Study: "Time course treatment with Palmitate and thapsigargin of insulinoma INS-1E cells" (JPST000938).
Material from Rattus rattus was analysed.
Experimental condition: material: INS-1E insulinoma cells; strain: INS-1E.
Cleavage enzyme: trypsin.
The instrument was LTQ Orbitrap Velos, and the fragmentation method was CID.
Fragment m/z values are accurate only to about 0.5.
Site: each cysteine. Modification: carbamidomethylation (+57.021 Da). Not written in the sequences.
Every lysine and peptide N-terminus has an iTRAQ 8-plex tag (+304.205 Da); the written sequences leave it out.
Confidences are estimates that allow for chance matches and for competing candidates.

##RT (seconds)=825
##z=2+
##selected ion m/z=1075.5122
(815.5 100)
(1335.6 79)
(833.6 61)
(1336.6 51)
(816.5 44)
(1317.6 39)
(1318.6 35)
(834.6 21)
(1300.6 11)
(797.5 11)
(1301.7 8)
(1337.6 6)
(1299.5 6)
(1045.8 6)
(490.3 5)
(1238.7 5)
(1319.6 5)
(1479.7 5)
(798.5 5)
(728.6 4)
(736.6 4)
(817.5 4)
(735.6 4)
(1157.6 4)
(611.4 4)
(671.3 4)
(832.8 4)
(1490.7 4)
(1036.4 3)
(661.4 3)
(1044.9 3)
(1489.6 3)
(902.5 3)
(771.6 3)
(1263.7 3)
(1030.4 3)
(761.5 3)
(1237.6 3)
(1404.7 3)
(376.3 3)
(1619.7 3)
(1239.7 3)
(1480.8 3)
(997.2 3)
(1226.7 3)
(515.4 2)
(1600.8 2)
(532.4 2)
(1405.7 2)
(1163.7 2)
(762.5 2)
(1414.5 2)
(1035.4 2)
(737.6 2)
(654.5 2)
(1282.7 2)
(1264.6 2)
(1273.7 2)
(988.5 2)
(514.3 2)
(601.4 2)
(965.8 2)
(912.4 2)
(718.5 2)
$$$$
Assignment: AREGDCGLGDSGPPGTSGR
Posterior probability: 99%
Modifications: only the fixed ones
Elemental formula: C78[13C]7H140N29[15N]O33S
Calculated mass: 2149.0125 Da
Precursor error: -1.2 ppm
Share of listed intensity explained: 79%
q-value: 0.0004
From protein: Carboxypeptidase D (Cpd, Q9JHW1)
Neutral mass: 2149.010 Da
Ions assigned: b1+ 376.3; b2-NH3+ 515.4; b2+ 532.4; b3+ 661.4; y7+ 671.3; b4+ 718.5; y9-H2O+ 797.5; y9+ 815.5; y9+ 13C 816.5; b5+ 833.6; b5+ 13C 834.6; y13+ 1157.6; b8+ 1163.7; y14-NH3+ 1300.6; y14-NH3+ 13C 1301.7; y14+ 1317.6; y14+ 13C 1318.6; b10+ 1335.6; b10+ 13C 1336.6; b11-H2O+ 1404.7; b12+ 1479.7; b12+ 13C 1480.8; y17-H2O+ 1600.8